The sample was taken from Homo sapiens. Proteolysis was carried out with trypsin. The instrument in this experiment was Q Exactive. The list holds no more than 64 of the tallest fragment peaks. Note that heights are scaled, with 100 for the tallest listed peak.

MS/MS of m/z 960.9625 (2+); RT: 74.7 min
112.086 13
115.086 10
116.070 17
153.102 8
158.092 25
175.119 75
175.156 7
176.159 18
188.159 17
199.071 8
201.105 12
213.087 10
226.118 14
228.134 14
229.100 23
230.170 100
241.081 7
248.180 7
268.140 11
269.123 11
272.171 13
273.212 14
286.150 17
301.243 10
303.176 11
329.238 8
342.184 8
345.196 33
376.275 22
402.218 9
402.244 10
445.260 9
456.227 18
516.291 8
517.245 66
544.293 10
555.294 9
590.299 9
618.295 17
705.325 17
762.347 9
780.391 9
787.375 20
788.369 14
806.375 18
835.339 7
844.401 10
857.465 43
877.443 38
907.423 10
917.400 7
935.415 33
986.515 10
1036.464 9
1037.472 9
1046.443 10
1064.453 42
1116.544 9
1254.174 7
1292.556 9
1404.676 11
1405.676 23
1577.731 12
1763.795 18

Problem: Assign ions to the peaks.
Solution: 175.119 (y1 +R), 303.176 (y2 +Q), 402.244 (y3 +V), 516.291 (y4 +N), 857.465 (y7 +PML), 986.515 (y8 +E), 1404.676 (y12), 345.196 (b1 +[TMT6plex]-N[Deamidated]), 402.218 (b2 +G), 517.245 (b3 +D), 618.295 (b4 +T), 705.325 (b5 +S), 806.375 (b6 +T), 935.415 (b7 +E), 1064.453 (b8 +E), 1292.556 (b10 +PM), 158.092 (y1-NH3), 286.150 (y2-NH3), 788.369 (b6-H2O), 917.400 (b7-H2O), 1046.443 (b8-H2O), 590.299 (a4), 907.423 (a7), 1036.464 (a8), 201.105 (PM-CO internal), 228.134 (LN internal), 229.100 (PM internal), 342.184 (PML internal), 456.227 (PMLN internal), 555.294 (PMLNV internal), 112.086 (imm(R-NH3)), 230.170 (intact tag), 1037.472 (a8 isotope)

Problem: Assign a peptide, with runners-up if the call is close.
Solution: [TMT6plex]-N[Deamidated]GDTSTEEPMLNVQR
Posterior probability: 0.99